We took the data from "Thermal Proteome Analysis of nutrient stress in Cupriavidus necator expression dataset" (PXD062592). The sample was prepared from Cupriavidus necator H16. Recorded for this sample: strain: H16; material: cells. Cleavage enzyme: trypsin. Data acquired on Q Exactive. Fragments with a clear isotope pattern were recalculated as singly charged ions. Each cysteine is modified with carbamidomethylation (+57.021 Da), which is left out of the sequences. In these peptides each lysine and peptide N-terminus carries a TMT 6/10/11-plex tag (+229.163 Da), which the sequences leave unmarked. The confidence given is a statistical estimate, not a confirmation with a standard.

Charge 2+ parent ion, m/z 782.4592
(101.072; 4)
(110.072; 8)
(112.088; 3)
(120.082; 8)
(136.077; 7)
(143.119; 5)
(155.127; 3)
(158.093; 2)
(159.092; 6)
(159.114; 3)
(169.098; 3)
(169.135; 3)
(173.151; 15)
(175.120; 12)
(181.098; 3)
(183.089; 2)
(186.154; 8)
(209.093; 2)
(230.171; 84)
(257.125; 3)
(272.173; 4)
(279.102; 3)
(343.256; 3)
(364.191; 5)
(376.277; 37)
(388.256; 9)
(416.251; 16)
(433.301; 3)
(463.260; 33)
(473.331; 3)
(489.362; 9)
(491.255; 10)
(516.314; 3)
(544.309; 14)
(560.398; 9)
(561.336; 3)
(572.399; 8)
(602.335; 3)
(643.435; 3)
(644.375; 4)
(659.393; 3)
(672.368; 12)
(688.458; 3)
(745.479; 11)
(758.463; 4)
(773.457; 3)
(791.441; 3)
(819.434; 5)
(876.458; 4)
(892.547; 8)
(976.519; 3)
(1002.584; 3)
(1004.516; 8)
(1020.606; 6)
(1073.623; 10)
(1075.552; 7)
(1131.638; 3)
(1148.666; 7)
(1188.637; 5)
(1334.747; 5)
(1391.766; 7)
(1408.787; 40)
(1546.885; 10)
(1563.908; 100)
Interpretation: WQQFGQALK
Conf.: near certain, 99%
Calculated mass: 1562.8975 Da
Matched intensity: 62%
Bonds covered: 8 of 8
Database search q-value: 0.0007
Termini: one end was not made by the enzyme
Order taken from the database: none
Fragment matches: p at 1563.908 | tag ion at 230.171 | y1 at 376.277 | b1 at 416.251 | b2 at 544.309 | b3 at 672.368 | y5 at 745.479 | y3 at 560.398 | a1 at 388.256 | y2 at 489.362 | imm(F) at 120.082 | b6 at 1004.516 | y6 at 892.547 | b7 at 1075.552 | y8 at 1148.666 | imm(W) at 159.092 | y7 at 1020.606 | b4 at 819.434 | b8 at 1188.637 | imm(Q) at 101.072 | a3 at 644.375 | b5 at 876.458 | a6 at 976.519 | a2 at 516.314 | y8-NH3 at 1131.638 | a4 at 791.441 | internal GQA at 257.125 | p-H2O²⁺ at 773.457 | y4 at 688.458